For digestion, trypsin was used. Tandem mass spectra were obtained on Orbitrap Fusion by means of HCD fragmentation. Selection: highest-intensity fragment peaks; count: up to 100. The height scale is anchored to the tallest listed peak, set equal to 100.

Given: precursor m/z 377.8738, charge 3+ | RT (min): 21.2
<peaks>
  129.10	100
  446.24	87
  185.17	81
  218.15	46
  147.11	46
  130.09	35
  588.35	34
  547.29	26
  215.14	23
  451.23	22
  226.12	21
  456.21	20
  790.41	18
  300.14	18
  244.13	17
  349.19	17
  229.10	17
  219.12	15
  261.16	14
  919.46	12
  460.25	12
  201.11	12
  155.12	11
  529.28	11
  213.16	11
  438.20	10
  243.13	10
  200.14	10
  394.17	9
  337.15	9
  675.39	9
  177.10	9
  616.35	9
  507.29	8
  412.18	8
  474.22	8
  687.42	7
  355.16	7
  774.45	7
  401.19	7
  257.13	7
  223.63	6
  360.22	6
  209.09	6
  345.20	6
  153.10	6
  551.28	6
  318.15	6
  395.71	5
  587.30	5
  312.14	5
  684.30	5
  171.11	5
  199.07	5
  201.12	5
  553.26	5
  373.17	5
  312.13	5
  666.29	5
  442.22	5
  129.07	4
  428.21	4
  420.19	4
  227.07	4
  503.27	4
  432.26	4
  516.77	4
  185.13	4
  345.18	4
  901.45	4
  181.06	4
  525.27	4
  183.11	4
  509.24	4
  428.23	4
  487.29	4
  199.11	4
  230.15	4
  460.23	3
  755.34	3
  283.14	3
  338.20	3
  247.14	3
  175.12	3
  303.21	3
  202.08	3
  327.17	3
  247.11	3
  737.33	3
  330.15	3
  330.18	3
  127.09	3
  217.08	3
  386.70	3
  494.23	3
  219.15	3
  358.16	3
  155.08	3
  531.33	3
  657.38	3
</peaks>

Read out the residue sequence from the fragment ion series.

The precursor has m/z 377.8738 and charge 3+, which gives a neutral mass of 1130.600 Da.

Take water plus a proton (19.018) as the start and read the y series from the C-terminus:
y1 147.11: +128.09 = K
y2 218.15: +71.04 = A
y3 349.19: +131.04 = M
y4 446.24: +97.05 = P
y5 547.29: +101.05 = T
y6 675.39: +128.10 = K
y7 790.41: +115.02 = D
y8 919.46: +129.05 = E
From the final y ion to the full peptide (MH+): 212.15 = maybe L/I + V; order not shown

These steps get as far as <gap 212.15>EDKTPMAK, leaving the gaps open.

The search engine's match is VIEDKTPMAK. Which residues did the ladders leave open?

The gap of 212.15 is VI, calculated 212.152.
The peptide's calculated mass is 1130.601 Da.

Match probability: 0.99
Explained peaks:
y1-H2O	129.10
y1-NH3	130.09
y1	147.11
internal TP-CO	171.11
a2	185.17
internal TP	199.11
y2-H2O	200.14
internal PM-CO	201.11
y2-NH3	201.12
b2	213.16
internal IE-CO	215.14
y2	218.15
y4^2+	223.63
internal PM	229.10
internal KT	230.15
internal IE	243.13
internal DK	244.13
internal PMA	300.14
internal TPM-H2O	312.14
internal DKT-H2O	327.17
internal TPM	330.15
y6^2+	338.20
internal DKT	345.18
y3	349.19
internal EDK-H2O	355.16
internal IED	358.16
internal EDK	373.17
y7-H2O^2+	386.70
y7^2+	395.71
internal TPMA	401.19
y4-H2O	428.23
y4	446.24
y8-H2O^2+	451.23
y8^2+	460.23
internal EDKT	474.22
y9^2+	516.77
y5-H2O	529.28
y5	547.29
y6-H2O	657.38
y6	675.39
y7	790.41
y8-H2O	901.45
y8	919.46